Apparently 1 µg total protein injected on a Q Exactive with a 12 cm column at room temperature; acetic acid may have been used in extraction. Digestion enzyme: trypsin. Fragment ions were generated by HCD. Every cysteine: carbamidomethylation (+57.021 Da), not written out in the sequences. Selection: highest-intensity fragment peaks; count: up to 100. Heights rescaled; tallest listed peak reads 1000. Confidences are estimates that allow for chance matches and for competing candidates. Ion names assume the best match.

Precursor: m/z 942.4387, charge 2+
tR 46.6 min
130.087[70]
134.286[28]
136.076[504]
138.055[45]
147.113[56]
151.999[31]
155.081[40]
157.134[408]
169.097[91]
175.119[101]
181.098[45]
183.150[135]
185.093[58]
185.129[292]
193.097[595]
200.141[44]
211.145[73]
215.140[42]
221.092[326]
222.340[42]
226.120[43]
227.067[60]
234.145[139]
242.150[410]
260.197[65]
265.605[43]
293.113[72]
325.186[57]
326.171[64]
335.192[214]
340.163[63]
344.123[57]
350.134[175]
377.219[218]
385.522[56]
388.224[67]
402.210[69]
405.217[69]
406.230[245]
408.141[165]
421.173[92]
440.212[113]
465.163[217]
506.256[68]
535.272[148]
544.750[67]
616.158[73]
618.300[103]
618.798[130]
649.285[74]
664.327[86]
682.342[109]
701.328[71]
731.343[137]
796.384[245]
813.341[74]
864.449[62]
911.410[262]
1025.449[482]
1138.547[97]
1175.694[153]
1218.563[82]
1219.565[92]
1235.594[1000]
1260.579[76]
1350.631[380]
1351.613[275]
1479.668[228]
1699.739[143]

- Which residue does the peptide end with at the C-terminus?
  The residue is lysine (K).

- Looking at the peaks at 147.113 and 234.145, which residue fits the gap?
  The residue mass of serine (S) is 87.032, which matches the gap of 87.032.

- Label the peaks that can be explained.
  147.113 -> y1; 234.145 -> y2; 335.192 -> y3; 406.230 -> y4; 535.272 -> y5; 682.342 -> y6; 796.384 -> y7; 911.410 -> y8; 1025.449 -> y9; 1138.547 -> y10; 1235.594 -> y11; 618.300 -> y11^2+; 1350.631 -> y12; 1479.668 -> y13; 1699.739 -> y15; 185.129 -> b2; 242.150 -> b3; 405.217 -> b4; 649.285 -> b6; 130.087 -> y1-NH3; 388.224 -> y4-H2O; 664.327 -> y6-H2O; 1218.563 -> y11-NH3; 157.134 -> a2; 377.219 -> a4; 183.150 -> int. PI-CO; 193.097 -> int. GY-CO; 211.145 -> int. PI; 221.092 -> int. GY; 293.113 -> int. YE; 325.186 -> int. PIN; 326.171 -> int. DPI; 344.123 -> int. NDN; 350.134 -> int. GYE; 408.141 -> int. YED; 440.212 -> int. DPIN; 465.163 -> int. GYED; 701.328 -> int. PINDNF; 136.076 -> immonium Y; 618.798 -> y11^2+ iso1; 1219.565 -> y11-NH3 iso1

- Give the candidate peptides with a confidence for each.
  1. AIGYEDPINDNFEATSK - 99%

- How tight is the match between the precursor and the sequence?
  Expected m/z 942.4365; deviation +2.3 ppm.

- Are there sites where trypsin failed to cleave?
  Zero missed sites.

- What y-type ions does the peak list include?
  y1, y2, y3, y4, y5, y6, y7, y8, y9, y10, y11, y12, y13 and y15.